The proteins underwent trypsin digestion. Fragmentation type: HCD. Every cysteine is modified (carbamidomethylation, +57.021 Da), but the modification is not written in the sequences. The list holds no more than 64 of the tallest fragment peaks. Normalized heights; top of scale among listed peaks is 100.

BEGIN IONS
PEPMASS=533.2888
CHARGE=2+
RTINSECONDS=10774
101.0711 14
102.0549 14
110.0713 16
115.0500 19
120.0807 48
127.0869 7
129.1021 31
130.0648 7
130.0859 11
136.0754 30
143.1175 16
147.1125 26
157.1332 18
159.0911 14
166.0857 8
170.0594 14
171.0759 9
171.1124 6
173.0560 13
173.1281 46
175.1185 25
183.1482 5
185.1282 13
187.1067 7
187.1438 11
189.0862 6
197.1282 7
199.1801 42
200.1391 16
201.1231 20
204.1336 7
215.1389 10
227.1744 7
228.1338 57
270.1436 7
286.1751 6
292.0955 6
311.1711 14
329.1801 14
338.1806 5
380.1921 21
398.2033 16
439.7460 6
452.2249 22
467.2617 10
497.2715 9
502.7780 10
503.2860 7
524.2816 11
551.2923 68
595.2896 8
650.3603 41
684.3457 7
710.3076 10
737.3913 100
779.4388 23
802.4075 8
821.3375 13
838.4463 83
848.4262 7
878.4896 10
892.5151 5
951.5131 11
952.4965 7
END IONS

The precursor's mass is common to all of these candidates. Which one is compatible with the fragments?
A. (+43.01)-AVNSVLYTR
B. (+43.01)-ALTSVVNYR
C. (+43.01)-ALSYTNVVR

Option B. Matched b and y ions: 3 for A, 10 for B and 5 for C.

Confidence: 99%
Peak assignments: 115.0500 b1, 136.0754 imm(Y), 171.0759 internal-TS-18, 175.1185 y1, 187.1067 internal-SV, 187.1438 internal-LT-28, 189.0862 internal-TS, 197.1282 internal-LT-18, 200.1391 a2, 215.1389 internal-LT, 228.1338 b2, 286.1751 internal-SVV, 311.1711 b3-18, 329.1801 b3, 338.1806 y2, 398.2033 b4-18, 452.2249 y3, 467.2617 y8-18(2+), 497.2715 b5-18, 524.2816 precursor-18(2+), 551.2923 y4, 650.3603 y5, 737.3913 y6, 838.4463 y7